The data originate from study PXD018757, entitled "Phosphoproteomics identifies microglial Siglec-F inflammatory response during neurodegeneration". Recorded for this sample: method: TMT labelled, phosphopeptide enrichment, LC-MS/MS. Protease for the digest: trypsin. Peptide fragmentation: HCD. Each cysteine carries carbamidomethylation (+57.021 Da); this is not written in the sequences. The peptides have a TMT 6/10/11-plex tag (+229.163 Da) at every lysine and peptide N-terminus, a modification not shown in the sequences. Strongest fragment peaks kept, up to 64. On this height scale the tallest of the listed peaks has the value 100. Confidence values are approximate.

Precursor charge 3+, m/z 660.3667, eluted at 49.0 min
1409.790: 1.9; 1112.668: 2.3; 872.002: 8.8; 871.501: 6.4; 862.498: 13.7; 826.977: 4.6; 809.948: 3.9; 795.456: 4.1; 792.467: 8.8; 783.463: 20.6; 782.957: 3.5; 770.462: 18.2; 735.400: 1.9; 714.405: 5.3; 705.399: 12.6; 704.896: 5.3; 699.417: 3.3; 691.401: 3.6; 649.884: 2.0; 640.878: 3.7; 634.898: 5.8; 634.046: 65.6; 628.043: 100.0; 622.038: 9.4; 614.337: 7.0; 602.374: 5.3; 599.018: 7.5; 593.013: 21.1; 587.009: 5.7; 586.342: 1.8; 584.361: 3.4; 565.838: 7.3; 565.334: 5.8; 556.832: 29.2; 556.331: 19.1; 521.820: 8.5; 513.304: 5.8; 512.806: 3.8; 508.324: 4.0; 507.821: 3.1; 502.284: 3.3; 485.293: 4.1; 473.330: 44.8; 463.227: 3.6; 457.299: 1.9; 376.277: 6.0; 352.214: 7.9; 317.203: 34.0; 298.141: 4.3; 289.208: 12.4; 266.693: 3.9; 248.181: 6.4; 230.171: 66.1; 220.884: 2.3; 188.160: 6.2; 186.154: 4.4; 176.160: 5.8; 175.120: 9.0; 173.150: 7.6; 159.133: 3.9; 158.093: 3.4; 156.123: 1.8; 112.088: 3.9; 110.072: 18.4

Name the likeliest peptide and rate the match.
SPAEAKS(+79.97)PAEPK (firm, 99%)

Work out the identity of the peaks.
cleaved tag = 230.171, a1+ = 289.208, PAE internal = 298.141, b1+ = 317.203, y1+ = 376.277, a3+ = 457.299, y2+ = 473.330, b3+ = 485.293, b6-NH3++ = 513.304, b6++ = 521.820, b7-H3PO4++ = 556.331, y3-H2O+ = 584.361, a4+ = 586.342, y3+ = 602.374, b4+ = 614.337, b10-H3PO4++ = 704.896, y5+ = 770.462, y11-H3PO4++ = 782.957

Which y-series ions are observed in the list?
y1, y2, y3 and y5.